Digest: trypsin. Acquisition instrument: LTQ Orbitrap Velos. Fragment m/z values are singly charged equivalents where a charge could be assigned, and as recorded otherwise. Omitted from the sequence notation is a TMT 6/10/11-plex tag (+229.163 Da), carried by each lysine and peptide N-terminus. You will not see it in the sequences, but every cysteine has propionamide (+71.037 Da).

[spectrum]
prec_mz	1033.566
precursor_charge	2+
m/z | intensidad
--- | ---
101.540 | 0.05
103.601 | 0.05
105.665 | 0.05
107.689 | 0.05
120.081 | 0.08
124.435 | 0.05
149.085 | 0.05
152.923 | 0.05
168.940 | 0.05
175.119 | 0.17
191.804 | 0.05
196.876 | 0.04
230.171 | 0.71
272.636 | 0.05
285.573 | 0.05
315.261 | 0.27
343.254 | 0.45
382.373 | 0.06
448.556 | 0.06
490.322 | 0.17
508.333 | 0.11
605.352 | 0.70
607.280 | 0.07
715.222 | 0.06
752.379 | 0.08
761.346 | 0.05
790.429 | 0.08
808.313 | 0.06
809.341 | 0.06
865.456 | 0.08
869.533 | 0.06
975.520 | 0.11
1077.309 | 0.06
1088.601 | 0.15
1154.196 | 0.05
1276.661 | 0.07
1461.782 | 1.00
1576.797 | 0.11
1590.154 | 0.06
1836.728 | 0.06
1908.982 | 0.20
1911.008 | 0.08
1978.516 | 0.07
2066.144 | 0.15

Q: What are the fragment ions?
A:
m/z 175.12: y1+ +R
m/z 752.38: y6+
m/z 865.46: y7+ +I
m/z 1461.78: y13+
m/z 1576.80: y14+ +N[Deamidated]
m/z 343.25: b1+ +L
m/z 490.32: b2+ +F
m/z 605.35: b3+ +N[Deamidated]
m/z 790.43: b5+ +GQ
m/z 975.52: b7+ +QG
m/z 1088.60: b8+ +I
m/z 607.28: y5-NH3+
m/z 315.26: a1+
m/z 120.08: imm(F)
m/z 230.17: cleaved tag

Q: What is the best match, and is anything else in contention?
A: LFN[Deamidated]GQQGIIIQNFSTR
Posterior probability: 99%

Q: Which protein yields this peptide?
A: Neuronal growth regulator 1 (Negr1, Q80Z24), residues 258 to 273.

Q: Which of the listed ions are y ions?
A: y1, y6, y7, y13 and y14.

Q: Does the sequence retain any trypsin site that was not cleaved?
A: There are none.